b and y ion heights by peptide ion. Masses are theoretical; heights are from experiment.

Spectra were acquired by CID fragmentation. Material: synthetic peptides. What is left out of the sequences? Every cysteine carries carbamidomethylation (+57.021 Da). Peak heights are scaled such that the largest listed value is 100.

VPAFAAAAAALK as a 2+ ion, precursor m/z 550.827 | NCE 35
mz = 501.293, ab = 100, label = y11++
mz = 686.420, ab = 25, label = y8+
mz = 904.525, ab = 21, label = y10+
mz = 833.488, ab = 19, label = y9+
mz = 615.382, ab = 15, label = y7+
mz = 260.197, ab = 6, label = y2+
mz = 486.271, ab = 5, label = b5+
mz = 415.234, ab = 4, label = b4+
mz = 473.308, ab = 4, label = y5+
mz = 544.345, ab = 4, label = y6+
mz = 1001.578, ab = 4, label = y11+
mz = 197.128, ab = 3, label = b2+
mz = 268.166, ab = 3, label = b3+
mz = 402.271, ab = 3, label = y4+
mz = 331.234, ab = 2, label = y3+
mz = 628.345, ab = 2, label = b7+
mz = 699.382, ab = 2, label = b8+
mz = 770.420, ab = 2, label = b9+
mz = 841.457, ab = 2, label = b10+
mz = 954.541, ab = 2, label = b11+
mz = 452.766, ab = 1, label = y10++

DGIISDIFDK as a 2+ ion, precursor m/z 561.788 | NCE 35
mz = 837.435, ab = 100, label = y7+
mz = 724.351, ab = 52, label = y6+
mz = 286.140, ab = 37, label = b3+
mz = 399.224, ab = 16, label = b4+
mz = 637.319, ab = 8, label = y5+
mz = 475.763, ab = 6, label = y8++
mz = 486.256, ab = 5, label = b5+
mz = 409.208, ab = 4, label = y3+
mz = 861.435, ab = 4, label = b8+
mz = 262.140, ab = 3, label = y2+
mz = 419.221, ab = 3, label = y7++
mz = 714.367, ab = 3, label = b7+
mz = 976.462, ab = 3, label = b9+
mz = 504.274, ab = 2, label = y9++
mz = 522.292, ab = 2, label = y4+
mz = 950.519, ab = 1, label = y8+

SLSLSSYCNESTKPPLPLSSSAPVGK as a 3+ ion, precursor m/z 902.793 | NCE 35
mz = 1153.570, ab = 100, label = y22++
mz = 942.525, ab = 80, label = y10+
mz = 625.361, ab = 56, label = y13++
mz = 1110.054, ab = 55, label = y21++
mz = 1253.628, ab = 51, label = y24++
mz = 1066.538, ab = 39, label = y20++
mz = 985.007, ab = 35, label = y19++
mz = 689.409, ab = 26, label = y14++
mz = 1249.715, ab = 24, label = y13+
mz = 1457.658, ab = 24, label = b13+
mz = 882.927, ab = 21, label = b16++
mz = 1210.112, ab = 18, label = y23++
mz = 732.389, ab = 13, label = y8+
mz = 1152.662, ab = 13, label = y12+
mz = 783.448, ab = 12, label = y16++
mz = 400.255, ab = 10, label = y4+
mz = 471.293, ab = 9, label = y5+
mz = 739.932, ab = 6, label = y15++
mz = 1252.123, ab = 6, label = b24++
mz = 1329.563, ab = 6, label = b12+
mz = 645.357, ab = 5, label = y7+
mz = 1141.483, ab = 5, label = b10+
mz = 401.239, ab = 4, label = b4+
mz = 777.859, ab = 4, label = b14++
mz = 845.473, ab = 4, label = y9+
mz = 847.970, ab = 4, label = y17++
mz = 987.996, ab = 4, label = b18++
mz = 1764.847, ab = 4, label = b16+
mz = 558.325, ab = 3, label = y6+
mz = 288.155, ab = 2, label = b3+
mz = 488.271, ab = 2, label = b5+
mz = 729.332, ab = 2, label = b13++
mz = 738.367, ab = 2, label = b7+
mz = 826.385, ab = 2, label = b15++
mz = 1012.440, ab = 2, label = b9+
mz = 1031.512, ab = 2, label = b19++
mz = 1055.609, ab = 2, label = y11+
mz = 1075.028, ab = 2, label = b20++
mz = 1118.544, ab = 2, label = b21++
mz = 575.304, ab = 1, label = b6+
mz = 576.835, ab = 1, label = y12++
mz = 931.454, ab = 1, label = b17++
mz = 1202.589, ab = 1, label = b23++
mz = 1228.515, ab = 1, label = b11+
mz = 1280.634, ab = 1, label = b25++
mz = 1565.890, ab = 1, label = y16+

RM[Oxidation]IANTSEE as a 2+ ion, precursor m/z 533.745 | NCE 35
mz = 919.430, ab = 100, label = b8+
mz = 790.388, ab = 71, label = b7+
mz = 703.356, ab = 42, label = b6+
mz = 460.219, ab = 36, label = b8++
mz = 602.308, ab = 29, label = b5+
mz = 488.265, ab = 24, label = b4+
mz = 465.183, ab = 22, label = y4+
mz = 277.103, ab = 17, label = y2+
mz = 364.135, ab = 16, label = y3+
mz = 579.226, ab = 13, label = y5+
mz = 417.228, ab = 10, label = b3+
mz = 650.263, ab = 9, label = y6+
mz = 352.181, ab = 5, label = b6++
mz = 304.144, ab = 4, label = b2+
mz = 395.697, ab = 3, label = b7++
mz = 763.347, ab = 3, label = y7+

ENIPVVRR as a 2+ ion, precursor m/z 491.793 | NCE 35
mz = 427.272, ab = 100, label = y7++
mz = 313.708, ab = 89, label = y5++
mz = 626.410, ab = 68, label = y5+
mz = 244.093, ab = 43, label = b2+
mz = 175.119, ab = 27, label = y1+
mz = 808.468, ab = 24, label = b7+
mz = 370.250, ab = 19, label = y6++
mz = 357.177, ab = 8, label = b3+
mz = 430.288, ab = 8, label = y3+
mz = 331.220, ab = 5, label = y2+
mz = 529.357, ab = 5, label = y4+
mz = 454.230, ab = 3, label = b4+

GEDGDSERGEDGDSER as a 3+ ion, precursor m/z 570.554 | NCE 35
mz = 762.296, ab = 100, label = y14++
mz = 704.782, ab = 23, label = y13++
mz = 618.758, ab = 8, label = y11++
mz = 676.271, ab = 6, label = y12++
mz = 187.071, ab = 5, label = b2+
mz = 678.269, ab = 5, label = y6+
mz = 516.697, ab = 4, label = b10++
mz = 510.721, ab = 3, label = y9++
mz = 563.242, ab = 3, label = y5+
mz = 302.098, ab = 2, label = b3+
mz = 391.194, ab = 2, label = y3+
mz = 474.147, ab = 2, label = b5+
mz = 660.235, ab = 2, label = b13++

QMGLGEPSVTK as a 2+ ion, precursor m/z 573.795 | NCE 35
mz = 531.314, ab = 100, label = y5+
mz = 717.378, ab = 98, label = y7+
mz = 887.483, ab = 32, label = y9+
mz = 660.356, ab = 15, label = y6+
mz = 430.212, ab = 9, label = b4+
mz = 248.160, ab = 6, label = y2+
mz = 260.106, ab = 6, label = b2+
mz = 444.245, ab = 6, label = y9++
mz = 616.276, ab = 6, label = b6+
mz = 317.128, ab = 4, label = b3+
mz = 415.735, ab = 4, label = y8++
mz = 509.766, ab = 4, label = y10++
mz = 830.462, ab = 4, label = y8+
mz = 359.193, ab = 2, label = y7++
mz = 487.233, ab = 2, label = b5+

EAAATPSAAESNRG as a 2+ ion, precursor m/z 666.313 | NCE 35
mz = 888.417, ab = 100, label = y9+
mz = 989.465, ab = 20, label = y10+
mz = 444.209, ab = 16, label = b5+
mz = 495.236, ab = 12, label = y10++
mz = 628.294, ab = 12, label = b7+
mz = 633.295, ab = 11, label = y6+
mz = 566.273, ab = 7, label = y12++
mz = 433.215, ab = 6, label = y4+
mz = 562.258, ab = 5, label = y5+
mz = 1060.502, ab = 5, label = y11+
mz = 444.712, ab = 4, label = y9++
mz = 343.161, ab = 3, label = b4+
mz = 704.332, ab = 3, label = y7+
mz = 272.124, ab = 2, label = b3+
mz = 601.792, ab = 2, label = y13++
mz = 699.331, ab = 2, label = b8+
mz = 791.364, ab = 2, label = y8+
mz = 899.411, ab = 2, label = b10+
mz = 530.755, ab = 1, label = y11++
mz = 770.368, ab = 1, label = b9+
mz = 1131.539, ab = 1, label = y12+

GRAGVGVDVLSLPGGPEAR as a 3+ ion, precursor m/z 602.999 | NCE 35
mz = 683.347, ab = 100, label = y7+
mz = 562.825, ab = 65, label = b12++
mz = 342.188, ab = 17, label = b4+
mz = 462.767, ab = 8, label = b10++
mz = 883.463, ab = 7, label = y9+
mz = 1124.642, ab = 6, label = b12+
mz = 506.283, ab = 5, label = b11++
mz = 529.273, ab = 4, label = y5+
mz = 586.294, ab = 4, label = y6+
mz = 639.862, ab = 4, label = b14++
mz = 796.431, ab = 4, label = y8+
mz = 398.719, ab = 3, label = y8++
mz = 668.373, ab = 3, label = b15++
mz = 797.433, ab = 3, label = y17++
mz = 406.225, ab = 2, label = b9++
mz = 442.235, ab = 2, label = y9++
mz = 472.251, ab = 2, label = y4+
mz = 498.278, ab = 2, label = b6+
mz = 597.347, ab = 2, label = b7+
mz = 712.374, ab = 2, label = b8+
mz = 781.420, ab = 2, label = b17++
mz = 811.442, ab = 2, label = b9+
mz = 924.526, ab = 2, label = b10+
mz = 1011.558, ab = 1, label = b11+

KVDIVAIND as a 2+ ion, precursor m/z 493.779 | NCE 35
mz = 739.471, ab = 100, label = b7+
mz = 555.350, ab = 64, label = b5+
mz = 248.088, ab = 50, label = y2+
mz = 626.387, ab = 43, label = b6+
mz = 432.209, ab = 39, label = y4+
mz = 427.261, ab = 30, label = b8++
mz = 456.282, ab = 24, label = b4+
mz = 370.239, ab = 21, label = b7++
mz = 853.514, ab = 17, label = b8+
mz = 361.172, ab = 16, label = y3+
mz = 531.277, ab = 15, label = y5+
mz = 228.171, ab = 5, label = b2+
mz = 644.361, ab = 3, label = y6+
mz = 313.697, ab = 2, label = b6++
mz = 343.198, ab = 2, label = b3+
mz = 759.388, ab = 2, label = y7+

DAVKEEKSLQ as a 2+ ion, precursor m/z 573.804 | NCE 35
mz = 733.373, ab = 100, label = y6+
mz = 516.290, ab = 87, label = y9++
mz = 431.237, ab = 79, label = y7++
mz = 861.468, ab = 76, label = y7+
mz = 1000.531, ab = 62, label = b9+
mz = 480.772, ab = 56, label = y8++
mz = 604.330, ab = 38, label = y5+
mz = 672.320, ab = 25, label = b6+
mz = 800.415, ab = 25, label = b7+
mz = 475.287, ab = 20, label = y4+
mz = 543.277, ab = 19, label = b5+
mz = 500.769, ab = 15, label = b9++
mz = 187.071, ab = 13, label = b2+
mz = 286.140, ab = 12, label = b3+
mz = 260.160, ab = 10, label = y2+
mz = 887.447, ab = 9, label = b8+
mz = 960.536, ab = 7, label = y8+
mz = 414.235, ab = 5, label = b4+
mz = 347.193, ab = 4, label = y3+
mz = 444.227, ab = 2, label = b8++
mz = 400.711, ab = 1, label = b7++

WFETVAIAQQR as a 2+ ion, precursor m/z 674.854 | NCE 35
mz = 686.394, ab = 100, label = y6+
mz = 502.273, ab = 65, label = y4+
mz = 615.357, ab = 34, label = y5+
mz = 431.236, ab = 29, label = y3+
mz = 1015.553, ab = 29, label = y9+
mz = 886.510, ab = 20, label = y8+
mz = 785.463, ab = 17, label = y7+
mz = 847.435, ab = 15, label = b7+
mz = 663.314, ab = 12, label = b5+
mz = 918.472, ab = 12, label = b8+
mz = 734.351, ab = 11, label = b6+
mz = 463.198, ab = 10, label = b3+
mz = 334.155, ab = 8, label = b2+
mz = 303.178, ab = 6, label = y2+
mz = 564.245, ab = 6, label = b4+
mz = 1046.531, ab = 5, label = b9+
mz = 1174.589, ab = 3, label = b10+
mz = 1162.621, ab = 2, label = y10+

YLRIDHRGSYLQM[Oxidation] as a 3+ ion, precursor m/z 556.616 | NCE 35
mz = 751.897, ab = 100, label = b12++
mz = 687.867, ab = 50, label = b11++
mz = 752.888, ab = 30, label = y12++
mz = 631.325, ab = 10, label = b10++
mz = 661.367, ab = 9, label = b5+
mz = 407.196, ab = 7, label = y3+
mz = 504.240, ab = 7, label = y8++
mz = 277.155, ab = 6, label = b2+
mz = 294.112, ab = 5, label = y2+
mz = 166.053, ab = 3, label = y1+
mz = 477.767, ab = 3, label = b7++
mz = 714.313, ab = 2, label = y6+
mz = 696.346, ab = 1, label = y11++